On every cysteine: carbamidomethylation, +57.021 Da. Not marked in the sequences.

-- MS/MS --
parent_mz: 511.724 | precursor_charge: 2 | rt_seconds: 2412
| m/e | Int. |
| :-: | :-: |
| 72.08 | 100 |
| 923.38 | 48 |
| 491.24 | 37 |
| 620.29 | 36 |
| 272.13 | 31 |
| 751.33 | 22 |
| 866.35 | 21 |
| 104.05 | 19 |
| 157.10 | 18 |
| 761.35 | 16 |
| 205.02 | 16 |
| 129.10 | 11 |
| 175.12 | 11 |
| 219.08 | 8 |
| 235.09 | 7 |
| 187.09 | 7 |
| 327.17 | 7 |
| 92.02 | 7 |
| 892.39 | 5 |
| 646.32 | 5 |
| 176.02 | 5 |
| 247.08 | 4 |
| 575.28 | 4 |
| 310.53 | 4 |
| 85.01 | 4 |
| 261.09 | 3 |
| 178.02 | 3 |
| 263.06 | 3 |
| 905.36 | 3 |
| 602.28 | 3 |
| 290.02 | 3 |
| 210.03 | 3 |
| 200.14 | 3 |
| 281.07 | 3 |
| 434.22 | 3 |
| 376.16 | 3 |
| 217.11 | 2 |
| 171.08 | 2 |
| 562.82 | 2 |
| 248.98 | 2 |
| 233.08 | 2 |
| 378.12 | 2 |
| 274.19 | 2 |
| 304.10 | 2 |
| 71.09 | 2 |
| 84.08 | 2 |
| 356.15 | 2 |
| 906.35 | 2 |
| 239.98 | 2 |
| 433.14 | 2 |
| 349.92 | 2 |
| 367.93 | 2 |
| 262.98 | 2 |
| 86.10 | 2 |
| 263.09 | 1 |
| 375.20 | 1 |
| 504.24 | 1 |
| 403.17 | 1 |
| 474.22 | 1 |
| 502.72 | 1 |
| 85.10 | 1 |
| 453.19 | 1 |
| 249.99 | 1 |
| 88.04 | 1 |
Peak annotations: 175.12 y1 +R; 274.19 y2 +V; 434.22 y3 +C; 491.24 y4 +G; 620.29 y5 +E; 751.33 y6 +M; 376.16 y6²⁺; 866.35 y7 +D; 923.38 y8 +G; 157.10 b2 +VG; 272.13 b3 +D; 403.17 b4 +M; 474.22 y4-NH3; 602.28 y5-H2O; 905.36 y8-H2O; 906.35 y8-NH3; 453.19 y8-H2O²⁺; 129.10 a2; 502.72 prec-H2O²⁺; 219.08 DM-CO internal; 247.08 DM internal; 261.09 ME internal; 304.10 GDM internal; 433.14 GDME internal; 72.08 imm V; 88.04 imm D; 104.05 imm M
First choice: VGDMEGCVR
ID confidence: near certain
Not ruled out: none close
Formula: C39H67N13O15S2
Calculated monoisotopic mass: 1021.4321 Da
Intensity explained: 74%
Bond coverage: 8 of 8
Measured neutral mass: 1021.433 Da
Looks chimeric with: MMDAAEAER [z=2] - 263.09 b2; 375.20 y3; 378.12 b3; 575.28 y5; 646.32 y6; 761.35 y7; 892.39 y8

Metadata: Protease: trypsin. The instrument used was Q Exactive.